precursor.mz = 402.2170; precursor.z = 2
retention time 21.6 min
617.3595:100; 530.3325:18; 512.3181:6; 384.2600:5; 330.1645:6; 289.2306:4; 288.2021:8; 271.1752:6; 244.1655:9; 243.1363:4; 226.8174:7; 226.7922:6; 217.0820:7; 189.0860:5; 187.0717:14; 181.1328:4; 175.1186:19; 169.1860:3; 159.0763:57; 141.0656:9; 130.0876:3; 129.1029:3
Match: DASELLR
Est. probability: 0.90
Modified residues: none
Elemental formula: C33H58N10O13
Error: +1.2 ppm
Explained intensity: 83%
Bonds covered: 4 of 6
Fragment assignments: {"a2+": 159.0763, "y1+": 175.1186, "b2+": 187.0717, "internal SE-CO": 189.0860, "internal SE": 217.0820, "y2-NH3+": 271.1752, "y2+": 288.2021, "internal SEL": 330.1645, "y3-NH3+": 384.2600, "y4-H2O+": 512.3181, "y4+": 530.3325, "y5+": 617.3595}

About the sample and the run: Organism: Salmonella enterica subsp. enterica serovar Typhimurium str. SL1344. The sample: strain: SL1344; material: membrane protein pull-down; genotype: deletion of PBP3SAL; medium: LB pH 4.6; time: mid-exponential phase; extract: NP-40 solubilised membrane proteins. Proteins were digested with trypsin. Analysis was carried out on Orbitrap Exploris 240.